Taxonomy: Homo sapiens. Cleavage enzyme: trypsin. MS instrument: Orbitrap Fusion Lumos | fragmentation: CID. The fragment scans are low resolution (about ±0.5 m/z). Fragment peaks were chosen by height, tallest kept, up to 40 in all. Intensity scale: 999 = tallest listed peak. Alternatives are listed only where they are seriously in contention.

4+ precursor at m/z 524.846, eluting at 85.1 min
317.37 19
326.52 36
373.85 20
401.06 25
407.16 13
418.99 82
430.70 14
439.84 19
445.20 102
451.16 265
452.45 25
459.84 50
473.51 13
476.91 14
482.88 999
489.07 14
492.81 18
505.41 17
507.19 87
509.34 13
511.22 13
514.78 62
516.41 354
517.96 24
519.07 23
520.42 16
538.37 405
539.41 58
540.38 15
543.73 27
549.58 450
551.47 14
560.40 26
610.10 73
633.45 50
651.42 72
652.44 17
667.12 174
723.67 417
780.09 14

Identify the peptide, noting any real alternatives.
[+304.2071]-K[+304.2071]VPVSVNLLSK[+304.2071] (99%)

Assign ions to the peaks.
723.67: b8^2+
538.37: y2
451.16: y1
667.12: b7^2+
418.99: b2^2+
610.10: b6^2+
651.42: y3
539.41: y2 M+1
633.45: y3-H2O
560.40: b5^2+
652.44: y3 M+1